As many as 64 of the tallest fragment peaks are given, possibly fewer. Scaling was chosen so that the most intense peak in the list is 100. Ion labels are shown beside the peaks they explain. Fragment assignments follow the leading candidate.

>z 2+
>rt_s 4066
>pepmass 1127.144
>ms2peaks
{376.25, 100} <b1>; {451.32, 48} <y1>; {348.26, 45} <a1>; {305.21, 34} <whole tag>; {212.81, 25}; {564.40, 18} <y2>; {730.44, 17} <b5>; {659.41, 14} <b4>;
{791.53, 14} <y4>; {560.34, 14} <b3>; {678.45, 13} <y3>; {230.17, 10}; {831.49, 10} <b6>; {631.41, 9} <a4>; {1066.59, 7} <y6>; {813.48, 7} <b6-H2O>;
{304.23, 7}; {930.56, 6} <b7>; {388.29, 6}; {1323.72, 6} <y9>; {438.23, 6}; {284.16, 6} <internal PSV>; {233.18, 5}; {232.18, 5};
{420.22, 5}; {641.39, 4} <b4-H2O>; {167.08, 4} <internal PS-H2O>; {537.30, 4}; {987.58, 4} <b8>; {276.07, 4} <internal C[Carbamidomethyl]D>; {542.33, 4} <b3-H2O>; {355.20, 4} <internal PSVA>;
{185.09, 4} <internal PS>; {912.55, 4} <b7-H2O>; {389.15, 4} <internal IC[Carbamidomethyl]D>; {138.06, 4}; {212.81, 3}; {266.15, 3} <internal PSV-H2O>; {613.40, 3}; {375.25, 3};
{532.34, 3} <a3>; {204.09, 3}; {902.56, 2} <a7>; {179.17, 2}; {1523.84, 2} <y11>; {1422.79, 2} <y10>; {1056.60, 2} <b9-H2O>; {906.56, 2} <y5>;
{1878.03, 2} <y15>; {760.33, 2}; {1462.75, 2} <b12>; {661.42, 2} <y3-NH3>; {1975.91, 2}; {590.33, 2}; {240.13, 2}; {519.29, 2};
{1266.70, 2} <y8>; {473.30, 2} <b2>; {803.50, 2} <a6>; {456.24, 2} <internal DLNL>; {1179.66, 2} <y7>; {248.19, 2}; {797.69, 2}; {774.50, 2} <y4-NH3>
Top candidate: [TMTpro]-APSVATVGSIC[Carbamidomethyl]DLNLK[TMTpro]
Confidence: high
PTMs: a TMTpro tag on the N-terminus, carbamidomethylation on C11 and a TMTpro tag on K16 | Calculated monoisotopic mass: 2252.2695 Da | Protein: Filamin B (Flnb, A0A0G2JXT8) | Residues: 2105-2120 | Precursor neutral mass: 2252.273 Da

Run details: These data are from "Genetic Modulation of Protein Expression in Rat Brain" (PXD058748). Sample origin: Rattus norvegicus. The sample: material: whole brain. Proteins were subjected to digestion with trypsin. Mass spectrometer: Orbitrap Fusion. Fragmentation method: HCD.